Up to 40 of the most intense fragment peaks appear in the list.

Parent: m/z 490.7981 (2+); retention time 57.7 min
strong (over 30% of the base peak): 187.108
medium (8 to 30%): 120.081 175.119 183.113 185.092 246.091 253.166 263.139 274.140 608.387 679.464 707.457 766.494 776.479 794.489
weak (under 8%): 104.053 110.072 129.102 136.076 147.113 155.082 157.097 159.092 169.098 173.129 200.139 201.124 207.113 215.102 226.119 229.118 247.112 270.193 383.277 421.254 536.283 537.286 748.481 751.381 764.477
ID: LRLPQVSPA
Confidence: very high, 99%
Lower-ranked matches: nothing close
Formula: C44H77N13O12; Precursor error: +0.2 ppm; Intensity explained: 66%; Backbone bonds with an ion: 5 of 8; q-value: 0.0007; From protein: Basement membrane-specific heparan sulfate proteoglycan core protein (HSPG2, P98160); Residues: 2102-2110; Protein's organism: Homo sapiens; Observed mass: 979.582 Da; Peptide ends: one end was not made by the enzyme; Order not shown by the fragments: L1-R2, P4-Q5, P8-A9
Ions assigned:
ion	m/z
y2	187.108
y3	274.140
b2	270.193
b3	383.277
b5	608.387
b6	707.457
b7	794.489
y2-H2O	169.098
b2-NH3	253.166
b7-H2O	776.479
a6	679.464
a7	766.494
SP-CO internal	157.097
SP internal	185.092
PQ internal	226.119

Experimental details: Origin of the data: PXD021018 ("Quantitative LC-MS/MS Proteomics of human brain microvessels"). Sample: Homo sapiens. The protease here was trypsin. Recorded with HCD fragmentation (instrument: Q Exactive HF).